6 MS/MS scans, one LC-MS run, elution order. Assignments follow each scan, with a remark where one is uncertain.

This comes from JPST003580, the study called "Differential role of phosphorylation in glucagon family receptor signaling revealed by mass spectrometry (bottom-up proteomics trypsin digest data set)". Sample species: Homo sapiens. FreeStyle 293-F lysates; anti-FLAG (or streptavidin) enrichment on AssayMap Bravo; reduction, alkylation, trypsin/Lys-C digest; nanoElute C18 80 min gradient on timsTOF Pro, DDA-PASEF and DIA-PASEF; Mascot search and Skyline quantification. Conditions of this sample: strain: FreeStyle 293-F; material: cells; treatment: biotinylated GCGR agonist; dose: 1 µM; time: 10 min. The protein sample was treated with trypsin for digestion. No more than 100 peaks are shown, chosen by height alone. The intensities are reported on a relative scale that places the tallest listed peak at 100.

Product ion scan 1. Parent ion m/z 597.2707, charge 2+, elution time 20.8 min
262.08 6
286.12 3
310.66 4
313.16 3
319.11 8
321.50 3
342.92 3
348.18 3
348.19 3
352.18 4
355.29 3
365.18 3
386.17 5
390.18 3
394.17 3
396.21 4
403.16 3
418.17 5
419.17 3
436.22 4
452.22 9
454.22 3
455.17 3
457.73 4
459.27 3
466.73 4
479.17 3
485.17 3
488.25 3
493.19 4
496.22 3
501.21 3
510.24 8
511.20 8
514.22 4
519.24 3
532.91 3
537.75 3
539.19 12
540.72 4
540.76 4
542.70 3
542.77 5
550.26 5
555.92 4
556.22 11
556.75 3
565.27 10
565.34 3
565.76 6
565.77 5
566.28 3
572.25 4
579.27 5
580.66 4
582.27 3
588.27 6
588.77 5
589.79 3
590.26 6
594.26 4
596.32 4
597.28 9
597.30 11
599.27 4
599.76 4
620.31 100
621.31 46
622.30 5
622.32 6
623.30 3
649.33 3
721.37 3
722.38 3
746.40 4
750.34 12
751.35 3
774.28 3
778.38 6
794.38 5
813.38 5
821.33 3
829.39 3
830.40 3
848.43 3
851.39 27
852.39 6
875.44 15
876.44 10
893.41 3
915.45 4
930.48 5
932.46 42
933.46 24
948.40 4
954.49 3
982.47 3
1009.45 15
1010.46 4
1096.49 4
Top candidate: (cam)-GM(ox)GPGTPAGYGR - more likely than not
Observed mass: 1192.527 Da
Ion assignments:
| m/z | ion |
|---|---|
| 620.31 | y6 |
| 932.46 | y10 |
| 933.46 | y10+i |
| 875.44 | y9 |
| 556.22 | b6-18 |
| 876.44 | y9+i |
| 565.27 | prec-64^2 |
| 452.22 | y4 |
| 319.11 | b3 |
| 778.38 | y8 |
| 588.27 | prec-18^2 |
| 262.08 | b2 |
| 588.77 | prec-18^2+i |
| 457.73 | y10-18^2 |
| 310.66 | y6^2 |
| 352.18 | y7-18^2 |
| 915.45 | y10-17 |
| 466.73 | y10^2 |
| 455.17 | b5-18 |
| 721.37 | y7 |

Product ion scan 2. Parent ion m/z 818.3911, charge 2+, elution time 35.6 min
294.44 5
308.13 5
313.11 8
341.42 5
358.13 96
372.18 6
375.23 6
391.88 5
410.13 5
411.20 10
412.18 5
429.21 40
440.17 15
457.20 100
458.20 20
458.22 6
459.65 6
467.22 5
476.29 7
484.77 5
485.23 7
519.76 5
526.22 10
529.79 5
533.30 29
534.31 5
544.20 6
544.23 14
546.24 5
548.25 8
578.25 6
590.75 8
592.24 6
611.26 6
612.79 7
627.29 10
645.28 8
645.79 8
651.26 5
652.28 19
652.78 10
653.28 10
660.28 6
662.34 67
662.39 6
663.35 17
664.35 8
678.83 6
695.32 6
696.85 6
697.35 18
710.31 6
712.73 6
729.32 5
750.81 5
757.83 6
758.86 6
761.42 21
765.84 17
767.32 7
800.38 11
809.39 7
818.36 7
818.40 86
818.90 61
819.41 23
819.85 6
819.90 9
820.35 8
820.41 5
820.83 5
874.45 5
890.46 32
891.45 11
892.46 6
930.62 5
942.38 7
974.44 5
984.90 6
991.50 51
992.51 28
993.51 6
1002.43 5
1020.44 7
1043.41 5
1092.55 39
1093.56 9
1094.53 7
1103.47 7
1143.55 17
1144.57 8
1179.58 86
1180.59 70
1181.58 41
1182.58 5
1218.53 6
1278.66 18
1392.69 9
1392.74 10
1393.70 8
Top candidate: (cam)-GENVSTTEVEGTLSR - more likely than not
Observed mass: 1634.768 Da
Ion assignments:
| m/z | ion |
|---|---|
| 457.20 | b4 |
| 358.13 | b3 |
| 1179.58 | y11 |
| 818.40 | prec^2 |
| 1180.59 | y11+i |
| 662.34 | y6 |
| 818.90 | prec^2+i |
| 991.50 | y9 |
| 1181.58 | y11+2i |
| 429.21 | a4 |
| 1092.55 | y10 |
| 890.46 | y8 |
| 533.30 | y5 |
| 992.51 | y9+i |
| 819.41 | prec^2+2i |
| 761.42 | y7 |
| 458.20 | b4+i |
| 1278.66 | y12 |
| 663.35 | y6+i |
| 440.17 | b4-17 |
| 544.23 | b5 |
| 891.45 | y8+i |
| 526.22 | b5-18 |
| 1093.56 | y10+i |
| 1392.69 | y13 |
| 1393.70 | y13+i |
| 664.35 | y6+2i |
| 645.28 | b6 |
| 809.39 | prec-18^2 |
| 476.29 | y4 |
| 1103.47 | b10 |
| 696.85 | y13^2 |
| 892.46 | y8+2i |
| 993.51 | y9+2i |
| 375.23 | y3 |
| 974.44 | b9 |
| 534.31 | y5+i |
| 729.32 | b7-17 |

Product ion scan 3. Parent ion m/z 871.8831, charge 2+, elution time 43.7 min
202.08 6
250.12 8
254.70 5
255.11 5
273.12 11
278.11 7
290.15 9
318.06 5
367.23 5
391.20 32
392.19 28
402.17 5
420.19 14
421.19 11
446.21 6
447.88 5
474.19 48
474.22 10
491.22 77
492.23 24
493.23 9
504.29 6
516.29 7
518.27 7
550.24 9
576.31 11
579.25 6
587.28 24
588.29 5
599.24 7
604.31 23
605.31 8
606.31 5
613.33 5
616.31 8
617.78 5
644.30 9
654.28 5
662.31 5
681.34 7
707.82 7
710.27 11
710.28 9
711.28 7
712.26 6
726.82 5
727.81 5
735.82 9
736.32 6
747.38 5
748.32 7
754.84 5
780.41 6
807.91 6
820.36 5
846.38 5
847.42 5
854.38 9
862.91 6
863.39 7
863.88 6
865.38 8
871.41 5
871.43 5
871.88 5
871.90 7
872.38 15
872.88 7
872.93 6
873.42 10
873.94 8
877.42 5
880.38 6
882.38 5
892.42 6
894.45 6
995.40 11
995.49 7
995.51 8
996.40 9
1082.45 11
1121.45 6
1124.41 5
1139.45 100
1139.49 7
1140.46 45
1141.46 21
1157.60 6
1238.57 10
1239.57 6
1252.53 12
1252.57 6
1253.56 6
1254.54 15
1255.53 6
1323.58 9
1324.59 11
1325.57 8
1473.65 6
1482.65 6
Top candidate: (cam)-GSAFAIGSDGLC(cam)C(cam)QSR - more likely than not
Observed mass: 1741.752 Da
Ion assignments:
| m/z | ion |
|---|---|
| 1139.45 | y10 |
| 491.22 | b5 |
| 1140.46 | y10+i |
| 392.19 | a4 |
| 492.23 | b5+i |
| 604.31 | b6 |
| 1141.46 | y10+2i |
| 420.19 | b4 |
| 1252.53 | y11 |
| 1082.45 | y9 |
| 995.40 | y8 |
| 273.12 | b3 |
| 710.27 | y5 |
| 1324.59 | y12+i |
| 576.31 | a6 |
| 493.23 | b5+2i |
| 735.82 | y13^2 |
| 290.15 | internal AFA |
| 1323.58 | y12 |
| 550.24 | y4 |
| 996.40 | y8+i |
| 605.31 | b6+i |
| 863.39 | b9 |
| 711.28 | y5+i |
| 880.38 | y7 |
| 202.08 | b2 |
| 1121.45 | y10-18 |
| 736.32 | y13^2+i |
| 726.82 | y13-18^2 |
| 871.88 | prec^2 |
| 402.17 | b4-18 |
| 606.31 | b6+2i |
| 255.11 | b3-18 |
| 617.78 | y11-18^2 |

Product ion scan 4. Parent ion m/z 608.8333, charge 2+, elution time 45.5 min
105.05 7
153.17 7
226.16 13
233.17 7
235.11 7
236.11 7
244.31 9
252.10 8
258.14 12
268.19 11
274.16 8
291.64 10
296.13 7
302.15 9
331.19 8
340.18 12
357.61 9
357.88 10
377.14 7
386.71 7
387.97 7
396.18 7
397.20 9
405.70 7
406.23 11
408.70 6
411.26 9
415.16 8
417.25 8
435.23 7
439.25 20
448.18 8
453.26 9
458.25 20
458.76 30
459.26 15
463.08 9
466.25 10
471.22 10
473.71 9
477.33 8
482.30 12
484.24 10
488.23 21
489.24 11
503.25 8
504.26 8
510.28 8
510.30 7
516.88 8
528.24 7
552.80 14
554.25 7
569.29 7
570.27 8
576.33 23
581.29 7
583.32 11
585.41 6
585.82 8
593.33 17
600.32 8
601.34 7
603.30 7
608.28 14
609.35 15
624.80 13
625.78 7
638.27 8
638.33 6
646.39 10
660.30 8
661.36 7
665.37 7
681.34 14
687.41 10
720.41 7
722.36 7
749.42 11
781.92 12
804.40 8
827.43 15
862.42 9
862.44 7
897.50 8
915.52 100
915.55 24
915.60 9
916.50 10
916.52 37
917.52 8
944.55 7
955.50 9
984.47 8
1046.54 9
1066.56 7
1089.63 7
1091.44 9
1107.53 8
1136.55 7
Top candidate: (cam)-LMPEIVATASK - highly likely
Backbone bonds with an ion: 5 of 10
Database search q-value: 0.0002
From protein: Stalled ribosome sensor GCN1 (GCN1, Q92616)
Location: 1735-1745
Observed mass: 1215.652 Da
Order taken from the database: P3-E4, V6-A7, T8-K11
Ion assignments:
| m/z | ion |
|---|---|
| 915.52 | y9 |
| 576.33 | y6 |
| 458.25 | y9^2 |
| 406.23 | y4 |
| 1046.54 | y10 |
| 302.15 | b2 |
| 600.32 | prec-17^2 |
| 274.16 | a2 |
| 897.50 | y9-18 |
| 528.24 | b4 |

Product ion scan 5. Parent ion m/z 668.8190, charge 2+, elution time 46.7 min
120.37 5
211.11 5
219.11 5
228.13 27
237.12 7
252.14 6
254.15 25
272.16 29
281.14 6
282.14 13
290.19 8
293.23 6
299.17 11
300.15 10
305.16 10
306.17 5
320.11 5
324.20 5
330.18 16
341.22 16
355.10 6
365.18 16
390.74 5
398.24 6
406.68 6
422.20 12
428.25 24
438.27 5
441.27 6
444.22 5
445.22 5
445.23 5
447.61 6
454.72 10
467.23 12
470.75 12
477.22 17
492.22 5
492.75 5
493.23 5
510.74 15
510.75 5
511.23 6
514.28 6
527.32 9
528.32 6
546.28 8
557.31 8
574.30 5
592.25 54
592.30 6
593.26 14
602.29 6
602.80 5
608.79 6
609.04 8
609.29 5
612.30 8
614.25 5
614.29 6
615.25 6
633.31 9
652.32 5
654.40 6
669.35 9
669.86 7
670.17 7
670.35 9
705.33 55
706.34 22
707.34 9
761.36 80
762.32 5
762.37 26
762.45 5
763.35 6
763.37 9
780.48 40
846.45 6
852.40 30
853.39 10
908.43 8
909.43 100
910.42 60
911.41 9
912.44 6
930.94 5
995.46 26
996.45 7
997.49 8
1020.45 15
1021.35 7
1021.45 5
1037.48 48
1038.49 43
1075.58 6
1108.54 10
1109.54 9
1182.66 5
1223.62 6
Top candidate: (cam)-EIQGFLDC(cam)AAR - about even or E(cam)IQGFLDC(cam)AAR - less likely
Observed mass: 1335.623 Da
Ion assignments (best match):
| m/z | ion |
|---|---|
| 909.43 | y8 |
| 910.42 | y8+i |
| 705.33 | y6 |
| 592.25 | y5 |
| 1037.48 | y9 |
| 1038.49 | y9+i |
| 852.40 | y7 |
| 272.16 | a2 |
| 706.34 | y6+i |
| 477.22 | y4 |
| 510.74 | y9-17^2 |
| 1020.45 | b8 |
| 593.26 | y5+i |
| 282.14 | b2-18 |
| 467.23 | b4-18 |
| 299.17 | internal IQG |
| 300.15 | b2 |
| 707.34 | y6+2i |
| 614.29 | b5-18 |
| 1021.45 | b8+i |

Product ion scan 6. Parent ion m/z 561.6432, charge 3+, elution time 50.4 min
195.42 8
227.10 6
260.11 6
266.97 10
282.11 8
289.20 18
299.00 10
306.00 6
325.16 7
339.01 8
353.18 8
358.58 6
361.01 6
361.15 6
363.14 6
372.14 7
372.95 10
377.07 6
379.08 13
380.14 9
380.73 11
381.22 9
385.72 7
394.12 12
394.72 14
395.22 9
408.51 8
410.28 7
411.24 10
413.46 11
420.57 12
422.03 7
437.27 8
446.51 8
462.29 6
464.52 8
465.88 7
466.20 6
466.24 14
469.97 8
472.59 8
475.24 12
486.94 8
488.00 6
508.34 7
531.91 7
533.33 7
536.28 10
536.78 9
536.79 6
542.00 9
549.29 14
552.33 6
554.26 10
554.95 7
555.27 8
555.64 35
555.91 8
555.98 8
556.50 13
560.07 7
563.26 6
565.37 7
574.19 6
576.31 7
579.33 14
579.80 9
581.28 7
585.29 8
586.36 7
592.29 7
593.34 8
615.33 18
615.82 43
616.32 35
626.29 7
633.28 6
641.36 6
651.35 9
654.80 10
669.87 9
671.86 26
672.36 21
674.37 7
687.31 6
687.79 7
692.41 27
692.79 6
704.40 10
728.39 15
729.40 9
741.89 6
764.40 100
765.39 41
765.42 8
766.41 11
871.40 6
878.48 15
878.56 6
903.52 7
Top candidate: QVLIASH(cam)LPSYELR - about even
Observed mass: 1681.908 Da
Ion assignments:
| m/z | ion |
|---|---|
| 764.40 | y6 |
| 765.39 | y6+i |
| 555.64 | prec-18^3 |
| 671.86 | y11^2 |
| 672.36 | y11^2+i |
| 615.33 | y10^2 |
| 728.39 | y12^2 |
| 394.72 | b7-18^2 |
| 466.24 | internal IASH(cam) |
| 536.28 | y8^2 |
| 536.78 | y8^2+i |
| 579.80 | y9^2 |
| 555.98 | prec-17^3 |
| 437.27 | b4-17 |
| 325.16 | y5-18^2 |